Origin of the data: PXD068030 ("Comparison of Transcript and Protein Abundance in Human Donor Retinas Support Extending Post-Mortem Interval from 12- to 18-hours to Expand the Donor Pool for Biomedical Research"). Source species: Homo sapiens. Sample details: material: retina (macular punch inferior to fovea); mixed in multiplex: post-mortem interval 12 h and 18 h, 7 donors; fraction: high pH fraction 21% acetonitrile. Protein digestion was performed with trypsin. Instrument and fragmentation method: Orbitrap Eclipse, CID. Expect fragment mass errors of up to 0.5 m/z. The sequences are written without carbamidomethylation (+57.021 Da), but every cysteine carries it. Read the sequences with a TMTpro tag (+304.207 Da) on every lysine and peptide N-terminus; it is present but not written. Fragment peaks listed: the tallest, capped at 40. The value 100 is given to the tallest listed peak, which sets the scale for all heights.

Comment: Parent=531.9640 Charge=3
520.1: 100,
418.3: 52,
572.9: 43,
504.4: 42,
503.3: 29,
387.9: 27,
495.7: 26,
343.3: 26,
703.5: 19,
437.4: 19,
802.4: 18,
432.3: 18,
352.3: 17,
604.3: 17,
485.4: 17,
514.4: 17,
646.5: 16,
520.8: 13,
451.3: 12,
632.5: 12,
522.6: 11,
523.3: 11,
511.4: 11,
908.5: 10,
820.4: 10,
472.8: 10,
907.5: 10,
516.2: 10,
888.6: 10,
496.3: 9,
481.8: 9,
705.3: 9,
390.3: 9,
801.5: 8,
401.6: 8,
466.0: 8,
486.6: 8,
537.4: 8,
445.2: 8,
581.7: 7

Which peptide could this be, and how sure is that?
#1 LITAADTTAEQR (near certain, 99%)

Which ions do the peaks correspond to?
432.3 is y3 +EQR, 503.3 is y4 +A, 604.3 is y5 +T, 705.3 is y6 +T, 820.4 is y7 +D, 481.8 is y9 2+ +AA, 418.3 is b1 +L, 632.5 is b3 +IT, 703.5 is b4 +A, 445.2 is b6 2+ +AD, 495.7 is b7 2+ +T, 581.7 is b9 2+ +TA, 646.5 is b10 2+ +E, 537.4 is b8-H2O 2+, 572.9 is b9-H2O 2+, 390.3 is a1

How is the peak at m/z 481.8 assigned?
m/z 481.8 is labelled y9 2+, which refers to the last 9 residues (AADTTAEQR), charge 2+.

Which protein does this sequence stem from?
DNA methyltransferase 1-associated protein 1 (DMAP1, Q9NPF5), residues 271 to 282.

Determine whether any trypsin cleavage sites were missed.
Zero missed sites.

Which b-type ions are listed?
b1, b3, b4, b6, b7, b9 and b10.